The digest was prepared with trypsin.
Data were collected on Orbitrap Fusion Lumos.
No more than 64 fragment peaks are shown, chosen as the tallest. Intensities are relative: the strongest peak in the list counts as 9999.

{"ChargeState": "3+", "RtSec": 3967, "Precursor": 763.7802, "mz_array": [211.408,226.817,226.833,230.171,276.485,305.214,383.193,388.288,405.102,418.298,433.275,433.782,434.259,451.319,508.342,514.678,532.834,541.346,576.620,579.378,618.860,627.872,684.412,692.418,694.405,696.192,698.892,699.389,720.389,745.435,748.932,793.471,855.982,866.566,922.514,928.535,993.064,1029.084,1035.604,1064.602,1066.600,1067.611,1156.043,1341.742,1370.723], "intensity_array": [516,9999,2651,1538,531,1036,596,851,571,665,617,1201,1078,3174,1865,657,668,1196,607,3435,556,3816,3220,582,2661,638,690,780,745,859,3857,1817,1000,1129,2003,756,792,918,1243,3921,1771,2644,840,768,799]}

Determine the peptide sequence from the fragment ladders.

The precursor, m/z 763.7802 with charge state 3+, has neutral mass 2288.319 Da.

y series, read from the C-terminus, starting from water plus a proton (19.018):
y1 451.319: +432.301 = K(+304.21)
y2 508.342: +57.023 = G
y3 579.378: +71.036 = A
y4 694.405: +115.027 = D
y5 793.471: +99.066 = V
y6 922.514: +129.043 = E
y7 1035.604: +113.090 = L/I
From: last y ion; to: whole peptide (MH+); difference: 1253.72 = residues not identified by this step

In the b series, reading runs from the N-terminus and begins at a proton (1.007):
b1 434.259: +433.252 = E with the terminal +304.21
b2 866.566: +432.307 = K(+304.21)

Joining the ladders at b 866.566 and y 1035.604: 388.16 = residues not identified by this step

These singly charged ions give only part of the sequence: [+304.2071]-EK[+304.2071]{388.16}LEVDAGK[+304.2071]. Each L may be isoleucine.

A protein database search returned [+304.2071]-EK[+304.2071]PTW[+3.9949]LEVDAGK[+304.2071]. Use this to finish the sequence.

The gap of 388.16 is PTW[+3.9949], calculated 388.175.
Peptide mass: 2288.320 Da (calculated).

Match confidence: 0.90
Annotation: 451.319 y1+, 508.342 y2+, 579.378 y3+, 694.405 y4+, 793.471 y5+, 922.514 y6+, 1035.604 y7+, 928.535 y11++, 434.259 b1+, 866.566 b2+, 433.782 b2++, 532.834 b4++, 627.872 b5++, 684.412 b6++, 748.932 b7++, 855.982 b9++, 618.860 b5-H2O++, 305.214 whole tag